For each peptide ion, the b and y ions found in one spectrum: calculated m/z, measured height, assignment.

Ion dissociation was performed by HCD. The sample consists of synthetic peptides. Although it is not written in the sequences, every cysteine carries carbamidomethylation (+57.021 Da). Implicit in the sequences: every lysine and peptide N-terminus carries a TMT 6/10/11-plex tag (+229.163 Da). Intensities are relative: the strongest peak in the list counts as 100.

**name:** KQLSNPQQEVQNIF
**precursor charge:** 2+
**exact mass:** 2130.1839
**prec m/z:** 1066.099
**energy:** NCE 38
166.086[3%] [y(1)]
279.170[2%] [y(2)]
587.428[30%] [b(1)]
627.882[65%] [b(7) 2+]
691.911[65%] [b(8) 2+]
715.487[28%] [b(2)]
756.433[100%] [b(9) 2+]
805.967[21%] [b(10) 2+]
828.571[23%] [b(3)]
869.996[12%] [b(11) 2+]
915.603[24%] [b(4)]
927.018[8%] [b(12) 2+]
1029.646[84%] [b(5)]
1126.698[4%] [b(6)]
1254.757[12%] [b(7)]
1382.816[7%] [b(8)]
1511.858[6%] [b(9)]
//

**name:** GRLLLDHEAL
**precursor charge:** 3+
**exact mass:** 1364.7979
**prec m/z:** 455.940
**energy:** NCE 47
132.102[19%] [y(1)]
203.139[5%] [y(2)]
222.150[20%] [b(2) 2+]
278.692[7%] [b(3) 2+]
287.192[3%] [b(1)]
335.234[14%] [b(4) 2+]
391.776[12%] [b(5) 2+]
443.293[3%] [b(2)]
449.290[100%] [b(6) 2+]
517.819[2%] [b(7) 2+]
556.377[1%] [b(3)]
669.461[5%] [b(4)]
782.545[2%] [b(5)]
897.572[3%] [b(6)]
//

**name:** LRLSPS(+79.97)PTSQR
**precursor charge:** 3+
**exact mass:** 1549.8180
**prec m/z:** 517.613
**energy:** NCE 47
175.119[100%] [y(1)]
250.181[73%] [b(2) 2+]
294.659[4%] [y(5) 2+]
303.178[10%] [y(2)]
306.723[8%] [b(3) 2+]
343.254[38%] [b(1)]
350.239[32%] [b(4) 2+]
390.210[22%] [y(3)]
398.766[7%] [b(5) 2+]
491.257[20%] [y(4)]
499.355[6%] [b(2)]
581.315[3%] [b(8) 2+]
588.310[71%] [y(5)]
612.439[3%] [b(3)]
699.471[5%] [b(4)]
//

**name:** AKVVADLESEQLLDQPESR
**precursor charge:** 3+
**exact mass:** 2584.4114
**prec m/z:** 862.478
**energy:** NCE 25
175.119[7%] [y(1)]
262.151[23%] [y(2)]
301.207[2%] [b(1)]
329.736[3%] [b(2) 2+]
379.270[7%] [b(3) 2+]
391.194[2%] [y(3)]
428.805[21%] [b(4) 2+]
464.323[15%] [b(5) 2+]
479.254[1%] [y(8) 2+]
488.246[65%] [y(4)]
521.837[100%] [b(6) 2+]
543.283[4%] [y(9) 2+]
578.379[31%] [b(7) 2+]
616.305[92%] [y(5)]
642.900[62%] [b(8) 2+]
651.320[2%] [y(11) 2+]
658.465[1%] [b(2)]
686.416[22%] [b(9) 2+]
731.332[50%] [y(6)]
750.937[46%] [b(10) 2+]
757.534[2%] [b(3)]
814.967[87%] [b(11) 2+]
844.416[55%] [y(7)]
871.509[70%] [b(12) 2+]
927.639[2%] [b(5)]
928.051[38%] [b(13) 2+]
957.500[30%] [y(8)]
985.564[93%] [b(14) 2+]
1042.666[6%] [b(6)]
1049.593[44%] [b(15) 2+]
1085.559[19%] [y(9)]
1143.113[2%] [y(18) 2+]
1155.750[4%] [b(7)]
1206.157[3%] [b(18) 2+]
1284.793[7%] [b(8)]
1301.633[18%] [y(11)]
1371.825[2%] [b(9)]
1430.676[7%] [y(12)]
1500.867[3%] [b(10)]
1543.760[13%] [y(13)]
1658.787[2%] [y(14)]
1729.824[2%] [y(15)]
//